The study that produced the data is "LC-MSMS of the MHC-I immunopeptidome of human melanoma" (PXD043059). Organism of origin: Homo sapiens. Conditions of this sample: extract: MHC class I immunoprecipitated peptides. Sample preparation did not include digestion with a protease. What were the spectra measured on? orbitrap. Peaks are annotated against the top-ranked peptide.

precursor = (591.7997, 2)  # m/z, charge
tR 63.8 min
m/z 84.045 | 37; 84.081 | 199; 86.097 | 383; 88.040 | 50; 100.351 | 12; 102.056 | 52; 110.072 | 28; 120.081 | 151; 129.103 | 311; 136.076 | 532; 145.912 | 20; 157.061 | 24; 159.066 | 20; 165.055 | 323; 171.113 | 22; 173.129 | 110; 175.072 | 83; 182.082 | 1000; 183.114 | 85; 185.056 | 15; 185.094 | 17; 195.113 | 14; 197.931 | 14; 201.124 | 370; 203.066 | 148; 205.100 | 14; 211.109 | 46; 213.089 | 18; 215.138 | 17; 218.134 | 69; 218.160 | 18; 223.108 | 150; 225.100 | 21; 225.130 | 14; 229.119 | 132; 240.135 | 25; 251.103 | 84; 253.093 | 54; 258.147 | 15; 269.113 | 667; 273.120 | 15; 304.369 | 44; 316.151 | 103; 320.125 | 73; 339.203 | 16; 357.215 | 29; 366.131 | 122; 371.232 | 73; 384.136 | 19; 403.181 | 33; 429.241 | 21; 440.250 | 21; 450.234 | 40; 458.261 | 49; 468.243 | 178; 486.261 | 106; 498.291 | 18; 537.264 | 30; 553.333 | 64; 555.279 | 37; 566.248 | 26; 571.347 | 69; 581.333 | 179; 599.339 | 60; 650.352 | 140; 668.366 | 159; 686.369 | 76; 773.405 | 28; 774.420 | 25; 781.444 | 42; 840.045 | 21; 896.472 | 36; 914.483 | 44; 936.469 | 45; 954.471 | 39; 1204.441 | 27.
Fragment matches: 182.08 -> y1+, 269.11 -> y2+, 384.14 -> y3+, 954.47 -> y8+, 229.12 -> b2+, 357.22 -> b3+, 486.26 -> b4+, 599.34 -> b5+, 686.37 -> b6+, 914.48 -> b8+, 251.10 -> y2-H2O+, 366.13 -> y3-H2O+, 566.25 -> y5-H2O+, 936.47 -> y8-H2O+, 211.11 -> b2-H2O+, 339.20 -> b3-H2O+, 468.24 -> b4-H2O+, 581.33 -> b5-H2O+, 668.37 -> b6-H2O+, 781.44 -> b7-H2O+, 896.47 -> b8-H2O+, 102.06 -> a1+, 201.12 -> a2+, 458.26 -> a4+, 571.35 -> a5+, 175.07 -> int. DS-CO, 185.06 -> int. DS-H2O, 203.07 -> int. DS, 240.14 -> int. KE-H2O, 258.15 -> int. KE, 316.15 -> int. SLD, 371.23 -> int. KEI, 403.18 -> int. SLDS, 84.05 -> imm E-H2O, 84.08 -> imm K-NH3, 86.10 -> imm L/I, 88.04 -> imm D, 136.08 -> imm Y
Candidate: EVKEISLDSY
ID confidence: 99%
Also possible: none
Error: +2.8 ppm
Share of listed intensity explained: 72%
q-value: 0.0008
Source protein: Centromere protein F (CENPF, P49454)
Position in protein: 1197-1206
Neutral mass: 1181.585 Da
Order taken from the database: E1-V2